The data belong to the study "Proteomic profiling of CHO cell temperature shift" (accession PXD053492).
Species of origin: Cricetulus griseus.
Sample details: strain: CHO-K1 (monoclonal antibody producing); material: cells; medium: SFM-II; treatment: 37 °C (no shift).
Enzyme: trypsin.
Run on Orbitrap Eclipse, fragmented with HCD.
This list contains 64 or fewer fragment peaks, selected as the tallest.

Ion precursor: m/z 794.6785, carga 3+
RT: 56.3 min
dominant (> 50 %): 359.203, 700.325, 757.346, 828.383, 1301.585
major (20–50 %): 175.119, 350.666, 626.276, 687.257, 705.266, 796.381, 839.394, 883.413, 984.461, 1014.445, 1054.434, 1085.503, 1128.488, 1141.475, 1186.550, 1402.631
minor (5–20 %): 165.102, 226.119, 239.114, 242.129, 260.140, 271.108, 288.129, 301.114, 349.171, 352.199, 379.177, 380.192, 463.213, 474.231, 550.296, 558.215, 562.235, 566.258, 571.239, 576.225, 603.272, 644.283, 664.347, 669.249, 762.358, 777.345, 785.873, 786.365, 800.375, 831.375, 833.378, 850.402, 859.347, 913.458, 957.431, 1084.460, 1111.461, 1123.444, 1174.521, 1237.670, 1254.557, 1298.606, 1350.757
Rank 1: SGTGTGDEPGPQGLNGEAGPEDPSR (prob. 90%)
Molecular formula: C95H148N30O42; Monoisotopic mass: 2381.0367 Da; Error: -9.7 ppm; Share of listed intensity explained: 57%; Backbone bonds with an ion: 15 of 24; Precursor neutral mass: 2381.014 Da; Order not fixed by the main ion series: S1-D7, P9-G10, P11-Q12, P23-S24
Peaks accounted for:
175.119 → y1+
359.203 → y3+
474.231 → y4+
603.272 → y5+
700.325 → y6+
350.666 → y6++
757.346 → y7+
379.177 → y7++
828.383 → y8+
957.431 → y9+
1014.445 → y10+
1128.488 → y11+
1298.606 → y13+
762.358 → y15++
839.394 → y17++
576.225 → b7+
705.266 → b8+
859.347 → b10+
1084.460 → b12+
1141.475 → b13+
1254.557 → b14+
1111.461 → y11-NH3+
558.215 → b7-H2O+
687.257 → b8-H2O+
226.119 → internal PQ
301.114 → internal NGE
380.192 → internal PGPQ
550.296 → internal PGPQGL
Likely interfering peptide: WTDTTTSGIYNSDK (2+, m/z 794.86): y3+ 349.171, y4+ 463.213, y5+ 626.276, y7+ 796.381, y8+ 883.413, y9+ 984.461, y10+ 1085.503, y11+ 1186.550, y12+ 1301.585, y13+ 1402.631